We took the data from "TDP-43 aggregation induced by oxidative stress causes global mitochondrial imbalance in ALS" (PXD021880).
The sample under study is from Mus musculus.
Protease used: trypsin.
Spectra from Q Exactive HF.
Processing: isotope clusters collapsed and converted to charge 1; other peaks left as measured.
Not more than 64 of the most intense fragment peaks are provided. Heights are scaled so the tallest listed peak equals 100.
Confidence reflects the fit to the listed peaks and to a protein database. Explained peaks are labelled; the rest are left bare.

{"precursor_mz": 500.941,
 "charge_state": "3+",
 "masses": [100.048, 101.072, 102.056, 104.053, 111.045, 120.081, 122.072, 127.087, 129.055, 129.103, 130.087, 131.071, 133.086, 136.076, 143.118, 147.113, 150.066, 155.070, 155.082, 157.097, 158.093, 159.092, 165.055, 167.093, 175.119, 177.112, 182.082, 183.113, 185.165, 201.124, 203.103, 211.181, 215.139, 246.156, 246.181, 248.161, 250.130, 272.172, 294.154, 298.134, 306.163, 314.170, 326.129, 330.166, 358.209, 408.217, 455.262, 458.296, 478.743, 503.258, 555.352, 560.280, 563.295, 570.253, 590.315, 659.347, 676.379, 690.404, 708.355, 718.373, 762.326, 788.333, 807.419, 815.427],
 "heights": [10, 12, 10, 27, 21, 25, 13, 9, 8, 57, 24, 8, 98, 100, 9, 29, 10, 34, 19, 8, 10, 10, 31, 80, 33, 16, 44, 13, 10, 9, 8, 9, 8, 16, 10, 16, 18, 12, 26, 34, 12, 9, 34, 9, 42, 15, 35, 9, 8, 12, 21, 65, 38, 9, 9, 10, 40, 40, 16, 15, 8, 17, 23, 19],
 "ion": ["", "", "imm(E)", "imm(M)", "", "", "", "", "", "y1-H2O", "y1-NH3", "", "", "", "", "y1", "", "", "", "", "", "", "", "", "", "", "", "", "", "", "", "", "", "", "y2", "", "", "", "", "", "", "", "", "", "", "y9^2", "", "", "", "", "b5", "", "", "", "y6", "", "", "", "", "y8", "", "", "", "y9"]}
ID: KIAELMPGASGAEVK
ID confidence: 90%
Other contenders: nothing close
Mods: none | Molecular formula: C65H113N17O21S | Matched intensity: 16% | Backbone bonds with an ion: 6 of 14 | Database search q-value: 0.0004 | Protein match: 26S proteasome regulatory subunit 8 (Psmc5, P62196)